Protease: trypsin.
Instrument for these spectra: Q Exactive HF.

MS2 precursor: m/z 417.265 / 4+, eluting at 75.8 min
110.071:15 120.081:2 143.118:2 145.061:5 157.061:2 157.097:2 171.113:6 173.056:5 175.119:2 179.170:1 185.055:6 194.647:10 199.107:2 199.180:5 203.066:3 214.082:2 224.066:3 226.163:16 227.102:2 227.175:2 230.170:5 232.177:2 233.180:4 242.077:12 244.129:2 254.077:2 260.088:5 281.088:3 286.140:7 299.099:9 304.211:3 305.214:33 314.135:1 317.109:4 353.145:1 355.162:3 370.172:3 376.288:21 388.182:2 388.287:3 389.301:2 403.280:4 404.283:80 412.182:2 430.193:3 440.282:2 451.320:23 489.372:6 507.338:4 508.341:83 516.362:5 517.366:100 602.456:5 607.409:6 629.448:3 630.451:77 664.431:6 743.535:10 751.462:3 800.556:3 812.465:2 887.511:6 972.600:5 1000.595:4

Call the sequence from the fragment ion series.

For the precursor at m/z 417.265 in charge state 4+, the neutral mass is 1665.031 Da.

y series, reading in from the C-terminus, initial value water plus a proton (19.018):
y1 451.320: +432.302 = K(+304.21)
y2 508.341: +57.021 = G
y3 607.409: +99.068 = V
y4 664.431: +57.022 = G
y5 751.462: +87.031 = S
Mass difference, last y ion to MH+: 914.58 = a gap that this step does not resolve

b series | from N-terminus | start H+ (1.007):
b1 404.283: +403.276 = V with the terminal +304.21
b2 517.366: +113.083 = L/I
b3 630.451: +113.085 = L/I
b4 743.535: +113.084 = L/I
b5 800.556: +57.021 = G

Between the cleavages of b 800.556 and y 751.462, by the precursor mass: 115.03 = D

The matching peptide is [TMTpro]-VIILGDSGVGK[TMTpro]; 1665.032 Da is its calculated mass. The steps do not tell L from I, so the letters chosen there are not shown by the ladders.

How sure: 0.99
Fragment annotation:
* 451.320 = y1
* 226.163 = y1++
* 508.341 = y2
* 607.409 = y3
* 304.211 = y3++
* 664.431 = y4
* 751.462 = y5
* 404.283 = b1
* 517.366 = b2
* 630.451 = b3
* 743.535 = b4
* 800.556 = b5
* 376.288 = a1
* 489.372 = a2
* 602.456 = a3
* 143.118 = internal-LG-CO
* 145.061 = internal-SG
* 157.097 = internal-GV
* 171.113 = internal-LG
* 173.056 = internal-GD
* 185.055 = internal-DS-H2O
* 199.180 = internal-II-CO
* 203.066 = internal-DS
* 227.175 = internal-II
* 242.077 = internal-GDS-H2O
* 244.129 = internal-SGV
* 260.088 = internal-GDS
* 286.140 = internal-LGD
* 317.109 = internal-GDSG
* 305.214 = intact tag